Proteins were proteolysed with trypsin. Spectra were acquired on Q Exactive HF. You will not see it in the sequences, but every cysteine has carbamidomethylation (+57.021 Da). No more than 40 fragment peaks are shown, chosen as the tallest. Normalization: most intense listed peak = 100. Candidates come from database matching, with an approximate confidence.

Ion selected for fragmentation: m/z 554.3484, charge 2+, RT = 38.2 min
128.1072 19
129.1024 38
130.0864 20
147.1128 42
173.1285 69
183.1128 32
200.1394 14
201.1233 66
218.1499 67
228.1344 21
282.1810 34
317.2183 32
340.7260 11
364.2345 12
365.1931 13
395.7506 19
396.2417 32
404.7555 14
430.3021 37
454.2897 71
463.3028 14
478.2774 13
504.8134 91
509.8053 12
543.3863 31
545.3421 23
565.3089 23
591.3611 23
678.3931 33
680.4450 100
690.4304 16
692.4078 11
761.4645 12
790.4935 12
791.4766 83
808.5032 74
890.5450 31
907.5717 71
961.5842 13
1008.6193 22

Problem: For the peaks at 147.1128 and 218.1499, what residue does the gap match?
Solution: The spacing of 71.0371 matches alanine (A), whose residue mass is 71.0371.

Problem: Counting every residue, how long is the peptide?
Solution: The peptide is 10 residues long.

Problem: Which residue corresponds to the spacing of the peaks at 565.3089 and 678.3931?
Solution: Gap: 113.0842 | Match: leucine or isoleucine (L/I) | Residue mass: 113.0841

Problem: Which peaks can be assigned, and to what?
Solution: 680.45 = y6, 504.81 = y9^2, 791.48 = b7, 808.50 = y7, 454.29 = y8^2, 907.57 = y8, 173.13 = a2, 218.15 = y2, 201.12 = b2, 147.11 = y1, 129.10 = y1-H2O, 430.30 = y4, 282.18 = b3-H2O, 678.39 = b6, 396.24 = b7^2, 317.22 = y3, 183.11 = b2-H2O, 543.39 = y5, 890.55 = b8, 565.31 = b5, 545.34 = p-H2O^2, 1008.62 = y9, 228.13 = internal VQ, 130.09 = y1-NH3, 404.76 = y7^2, 463.30 = internal HILV, 200.14 = y2-H2O, 961.58 = b9, 478.28 = internal VQHI, 365.19 = internal VQH, 364.23 = internal HIL, 340.73 = y6^2

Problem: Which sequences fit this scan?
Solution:
1. VTVQHILVAK (prob. 99%)